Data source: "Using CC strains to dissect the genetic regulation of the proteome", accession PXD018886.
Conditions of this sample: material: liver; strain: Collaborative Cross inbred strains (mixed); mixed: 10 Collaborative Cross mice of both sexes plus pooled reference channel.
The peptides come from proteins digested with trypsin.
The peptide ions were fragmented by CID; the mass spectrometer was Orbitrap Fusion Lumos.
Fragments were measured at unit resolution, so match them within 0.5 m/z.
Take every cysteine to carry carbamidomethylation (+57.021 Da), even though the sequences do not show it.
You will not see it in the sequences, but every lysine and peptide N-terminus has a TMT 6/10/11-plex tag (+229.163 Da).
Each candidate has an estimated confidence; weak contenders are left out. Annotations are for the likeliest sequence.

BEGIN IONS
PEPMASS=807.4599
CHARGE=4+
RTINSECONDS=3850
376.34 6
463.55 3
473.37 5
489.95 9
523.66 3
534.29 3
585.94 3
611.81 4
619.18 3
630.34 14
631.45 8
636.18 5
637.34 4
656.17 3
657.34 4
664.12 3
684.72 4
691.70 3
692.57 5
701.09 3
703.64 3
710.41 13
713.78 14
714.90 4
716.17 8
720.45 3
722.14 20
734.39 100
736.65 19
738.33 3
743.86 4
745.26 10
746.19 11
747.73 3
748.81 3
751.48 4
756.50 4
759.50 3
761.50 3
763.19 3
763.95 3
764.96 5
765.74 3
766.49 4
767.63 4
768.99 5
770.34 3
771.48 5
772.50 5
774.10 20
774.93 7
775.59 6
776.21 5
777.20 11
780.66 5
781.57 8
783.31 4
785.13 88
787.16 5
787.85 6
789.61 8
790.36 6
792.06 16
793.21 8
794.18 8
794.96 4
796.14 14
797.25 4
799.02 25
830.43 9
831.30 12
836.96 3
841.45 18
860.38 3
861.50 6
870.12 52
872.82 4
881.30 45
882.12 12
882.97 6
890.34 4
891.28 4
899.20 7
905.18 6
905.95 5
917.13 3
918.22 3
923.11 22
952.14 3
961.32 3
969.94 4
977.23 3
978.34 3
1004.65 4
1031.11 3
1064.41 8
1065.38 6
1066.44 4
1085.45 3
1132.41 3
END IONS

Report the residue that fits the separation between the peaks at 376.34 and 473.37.
They sit 97.03 apart, and that matches proline (P) (residue mass 97.05).

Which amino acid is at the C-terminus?
The residue is lysine (K).

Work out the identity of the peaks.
{"376.34": "y1+", "473.37": "y2+", "734.39": "y9++", "722.14": "y16+++", "630.34": "b4+", "1064.41": "b8+", "774.10": "b13++", "830.43": "b14++", "881.30": "b15++", "736.65": "b12-H2O++", "1065.38": "b8+ isotope"}

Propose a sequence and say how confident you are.
EGLTPYSSPQEAGITPVTKPELPK
Chance of being right: 99%

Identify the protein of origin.
SH3 domain-containing protein 19 (Sh3d19, Q91X43), residues 82 to 105.

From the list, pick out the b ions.
b4, b8, b13, b14 and b15.